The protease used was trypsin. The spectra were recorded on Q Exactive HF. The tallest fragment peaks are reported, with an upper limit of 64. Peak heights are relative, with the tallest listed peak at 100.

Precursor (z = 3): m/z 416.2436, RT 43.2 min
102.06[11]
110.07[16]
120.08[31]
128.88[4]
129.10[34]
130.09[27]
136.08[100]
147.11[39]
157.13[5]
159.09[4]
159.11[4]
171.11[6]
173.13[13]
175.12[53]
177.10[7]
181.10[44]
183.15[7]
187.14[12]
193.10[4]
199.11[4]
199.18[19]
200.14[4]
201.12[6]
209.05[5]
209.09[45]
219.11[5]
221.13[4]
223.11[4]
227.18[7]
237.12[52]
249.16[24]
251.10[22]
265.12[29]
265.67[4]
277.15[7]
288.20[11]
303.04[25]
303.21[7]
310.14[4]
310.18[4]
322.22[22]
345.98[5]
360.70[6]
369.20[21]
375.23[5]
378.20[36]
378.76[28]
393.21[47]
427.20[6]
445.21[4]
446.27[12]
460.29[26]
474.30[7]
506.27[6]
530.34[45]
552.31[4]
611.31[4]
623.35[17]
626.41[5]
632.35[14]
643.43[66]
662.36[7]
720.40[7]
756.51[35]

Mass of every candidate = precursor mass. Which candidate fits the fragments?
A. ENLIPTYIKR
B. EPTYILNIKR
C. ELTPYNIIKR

The answer is B.

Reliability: almost certain
Ions assigned: 136.08 imm(Y); 643.43 y5; 175.12 y1; 530.34 y4; 209.09 b2-H2O; 378.20 int. TYI; 756.51 y6; 378.76 y6++; 460.29 y7++; 322.22 y5++; 102.06 a1; 303.21 y2; 310.14 b3-H2O; 199.11 a2; 265.67 y4++; 200.14 y3-NH3++